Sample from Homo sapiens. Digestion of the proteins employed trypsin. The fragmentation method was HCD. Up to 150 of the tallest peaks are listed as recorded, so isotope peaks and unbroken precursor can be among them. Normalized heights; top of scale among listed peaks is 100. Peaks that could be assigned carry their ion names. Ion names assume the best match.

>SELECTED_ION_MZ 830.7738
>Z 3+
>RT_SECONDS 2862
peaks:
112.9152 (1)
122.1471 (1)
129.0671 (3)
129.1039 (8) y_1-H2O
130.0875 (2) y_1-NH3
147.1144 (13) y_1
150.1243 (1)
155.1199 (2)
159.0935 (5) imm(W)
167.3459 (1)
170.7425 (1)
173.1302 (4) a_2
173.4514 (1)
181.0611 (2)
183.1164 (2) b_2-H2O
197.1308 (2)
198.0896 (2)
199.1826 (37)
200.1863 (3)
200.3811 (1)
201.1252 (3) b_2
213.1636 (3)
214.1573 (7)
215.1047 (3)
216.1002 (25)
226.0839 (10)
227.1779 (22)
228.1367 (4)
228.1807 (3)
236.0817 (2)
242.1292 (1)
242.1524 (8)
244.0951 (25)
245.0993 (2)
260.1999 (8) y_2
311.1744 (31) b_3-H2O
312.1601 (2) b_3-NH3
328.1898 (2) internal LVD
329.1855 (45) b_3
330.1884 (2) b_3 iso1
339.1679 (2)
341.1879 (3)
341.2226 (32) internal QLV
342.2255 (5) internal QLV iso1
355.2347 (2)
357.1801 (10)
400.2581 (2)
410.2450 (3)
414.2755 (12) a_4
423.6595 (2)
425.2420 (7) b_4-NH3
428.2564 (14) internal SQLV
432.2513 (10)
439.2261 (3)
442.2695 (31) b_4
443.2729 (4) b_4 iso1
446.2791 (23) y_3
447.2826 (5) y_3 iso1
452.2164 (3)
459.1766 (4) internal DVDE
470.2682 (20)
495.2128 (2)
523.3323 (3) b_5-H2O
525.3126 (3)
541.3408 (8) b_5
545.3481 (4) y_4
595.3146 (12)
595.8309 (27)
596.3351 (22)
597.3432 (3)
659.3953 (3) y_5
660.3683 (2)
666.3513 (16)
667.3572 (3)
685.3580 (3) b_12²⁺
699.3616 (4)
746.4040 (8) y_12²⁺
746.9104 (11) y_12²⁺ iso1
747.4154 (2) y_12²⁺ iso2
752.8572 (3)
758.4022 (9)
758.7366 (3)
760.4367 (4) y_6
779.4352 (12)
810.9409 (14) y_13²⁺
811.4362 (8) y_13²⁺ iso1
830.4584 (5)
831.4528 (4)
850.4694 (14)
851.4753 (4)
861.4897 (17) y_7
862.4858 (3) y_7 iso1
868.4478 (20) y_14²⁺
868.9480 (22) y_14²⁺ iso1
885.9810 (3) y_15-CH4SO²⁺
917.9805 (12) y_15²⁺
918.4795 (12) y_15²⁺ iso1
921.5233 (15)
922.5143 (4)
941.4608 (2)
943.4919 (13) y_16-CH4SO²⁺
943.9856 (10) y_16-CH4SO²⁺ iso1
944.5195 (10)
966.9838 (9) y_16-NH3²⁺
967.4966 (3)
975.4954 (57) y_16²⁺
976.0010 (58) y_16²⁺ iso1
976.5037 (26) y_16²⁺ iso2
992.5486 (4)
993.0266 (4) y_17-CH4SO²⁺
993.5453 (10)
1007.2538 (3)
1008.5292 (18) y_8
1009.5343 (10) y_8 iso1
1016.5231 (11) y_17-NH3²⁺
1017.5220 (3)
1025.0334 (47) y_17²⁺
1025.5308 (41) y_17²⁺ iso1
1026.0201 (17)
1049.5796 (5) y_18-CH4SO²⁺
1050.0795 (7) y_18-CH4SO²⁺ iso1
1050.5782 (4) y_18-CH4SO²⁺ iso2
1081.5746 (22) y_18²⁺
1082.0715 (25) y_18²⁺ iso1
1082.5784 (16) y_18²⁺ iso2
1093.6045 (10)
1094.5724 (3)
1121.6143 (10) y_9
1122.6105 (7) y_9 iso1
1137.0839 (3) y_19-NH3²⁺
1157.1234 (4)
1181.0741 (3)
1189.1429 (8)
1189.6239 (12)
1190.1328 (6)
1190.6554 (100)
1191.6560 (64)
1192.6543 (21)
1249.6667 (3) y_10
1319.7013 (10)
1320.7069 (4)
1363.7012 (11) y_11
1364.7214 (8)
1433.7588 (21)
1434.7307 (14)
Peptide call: ISQLVDVDEKNQLM[Oxidation]TTNVWLK - firm, 99%
Mods: oxidation on M14 | Chemical formula: C109H180N28O36S | Calculated mass: 2489.2836 Da | Bonds covered: 19 of 20 | Measured neutral mass: 2489.300 Da | Order not shown by the fragments: I1-S2